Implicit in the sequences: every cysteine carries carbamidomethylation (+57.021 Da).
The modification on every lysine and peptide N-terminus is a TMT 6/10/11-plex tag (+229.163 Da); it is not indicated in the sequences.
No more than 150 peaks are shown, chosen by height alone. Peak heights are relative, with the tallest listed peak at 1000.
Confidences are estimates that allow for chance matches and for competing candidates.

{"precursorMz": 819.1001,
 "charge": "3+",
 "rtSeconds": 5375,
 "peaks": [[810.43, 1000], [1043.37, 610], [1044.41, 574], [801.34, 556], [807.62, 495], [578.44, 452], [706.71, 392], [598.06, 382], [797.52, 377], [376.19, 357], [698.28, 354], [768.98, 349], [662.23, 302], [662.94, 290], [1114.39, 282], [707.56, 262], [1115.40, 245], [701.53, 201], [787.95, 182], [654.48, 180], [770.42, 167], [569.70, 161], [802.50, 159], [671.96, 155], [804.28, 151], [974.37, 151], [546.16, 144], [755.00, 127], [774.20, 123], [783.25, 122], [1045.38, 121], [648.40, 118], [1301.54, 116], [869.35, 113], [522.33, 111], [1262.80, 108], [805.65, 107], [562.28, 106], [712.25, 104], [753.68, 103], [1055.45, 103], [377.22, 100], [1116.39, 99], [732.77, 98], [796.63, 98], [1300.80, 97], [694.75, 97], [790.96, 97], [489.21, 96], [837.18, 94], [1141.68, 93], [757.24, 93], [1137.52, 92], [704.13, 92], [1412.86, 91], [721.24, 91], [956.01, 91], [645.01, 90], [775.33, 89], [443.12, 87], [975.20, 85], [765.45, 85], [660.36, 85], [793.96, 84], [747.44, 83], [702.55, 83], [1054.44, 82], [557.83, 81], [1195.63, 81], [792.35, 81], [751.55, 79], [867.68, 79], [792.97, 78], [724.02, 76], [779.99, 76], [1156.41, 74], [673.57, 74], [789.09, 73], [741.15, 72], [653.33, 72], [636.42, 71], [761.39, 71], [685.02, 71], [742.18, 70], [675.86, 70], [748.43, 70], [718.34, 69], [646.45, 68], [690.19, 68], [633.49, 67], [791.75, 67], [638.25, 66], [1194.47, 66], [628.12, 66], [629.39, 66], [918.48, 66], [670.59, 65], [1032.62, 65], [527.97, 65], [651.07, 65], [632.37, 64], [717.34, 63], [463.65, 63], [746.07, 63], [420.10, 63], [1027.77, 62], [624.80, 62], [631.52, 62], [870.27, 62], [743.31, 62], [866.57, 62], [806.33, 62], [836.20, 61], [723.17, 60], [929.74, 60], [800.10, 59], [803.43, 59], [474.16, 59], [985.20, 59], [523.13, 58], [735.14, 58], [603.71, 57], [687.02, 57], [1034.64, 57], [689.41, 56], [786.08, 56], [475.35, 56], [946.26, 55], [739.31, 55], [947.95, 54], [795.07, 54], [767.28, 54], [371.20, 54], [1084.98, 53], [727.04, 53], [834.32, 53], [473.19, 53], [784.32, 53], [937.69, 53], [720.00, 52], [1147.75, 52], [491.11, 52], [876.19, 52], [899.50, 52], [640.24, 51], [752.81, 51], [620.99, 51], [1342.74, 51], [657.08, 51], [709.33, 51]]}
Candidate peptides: {"LVEGLQGQTWAPDWVEELR": "90%"}
Molecular formula: C109[13C]4H172N27[15N]O33 | Monoisotopic mass: 2454.2746 Da | Matched intensity: 19% | Bond coverage: 7 of 18 | Protein: 2-hydroxyacyl-CoA lyase 2 (ILVBL, A1L0T0) | Residues: 405-423 | Organism: Homo sapiens | Precursor neutral mass: 2454.278 Da
What each peak is: 1043.37 [y8], 578.44 [b9++], 706.71 [b11++], 662.23 [b10-H2O++], 1114.39 [y9], 1115.40 [y9 iso1], 701.53 [y11++], 546.16 [y4], 869.35 [b6], 522.33 [y8++], 1300.80 [y10], 1412.86 [b11], 765.45 [y12++], 793.96 [y13++], 1054.44 [b8], 557.83 [y9++], 870.27 [b6 iso1]

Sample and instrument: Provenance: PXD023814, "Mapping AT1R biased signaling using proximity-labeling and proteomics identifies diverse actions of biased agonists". The analysed material came from Homo sapiens. Proteins were subjected to digestion with trypsin. For these spectra the fragmentation method was CID. Low-resolution MS/MS; allow 0.5 m/z on fragment masses.